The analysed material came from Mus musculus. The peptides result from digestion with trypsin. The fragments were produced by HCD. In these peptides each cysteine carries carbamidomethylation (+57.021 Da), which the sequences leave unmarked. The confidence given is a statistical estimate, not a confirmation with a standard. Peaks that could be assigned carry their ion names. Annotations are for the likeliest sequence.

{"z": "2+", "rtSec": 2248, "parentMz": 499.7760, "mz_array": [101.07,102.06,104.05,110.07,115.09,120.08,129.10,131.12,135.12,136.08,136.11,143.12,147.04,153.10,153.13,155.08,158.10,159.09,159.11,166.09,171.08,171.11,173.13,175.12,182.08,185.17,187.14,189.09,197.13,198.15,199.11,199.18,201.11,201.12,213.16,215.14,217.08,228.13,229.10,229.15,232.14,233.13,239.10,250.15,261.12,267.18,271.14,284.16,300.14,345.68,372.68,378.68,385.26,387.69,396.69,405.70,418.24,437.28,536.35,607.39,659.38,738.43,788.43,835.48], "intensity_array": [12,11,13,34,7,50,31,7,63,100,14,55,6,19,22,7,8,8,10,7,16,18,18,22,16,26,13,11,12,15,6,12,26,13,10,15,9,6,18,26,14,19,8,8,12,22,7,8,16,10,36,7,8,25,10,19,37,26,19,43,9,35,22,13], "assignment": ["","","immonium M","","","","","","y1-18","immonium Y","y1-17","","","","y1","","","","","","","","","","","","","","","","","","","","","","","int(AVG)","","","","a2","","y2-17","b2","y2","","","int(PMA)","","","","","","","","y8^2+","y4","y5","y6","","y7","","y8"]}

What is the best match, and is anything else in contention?
YPMAVGLNK[Label:13C(6)] 0.99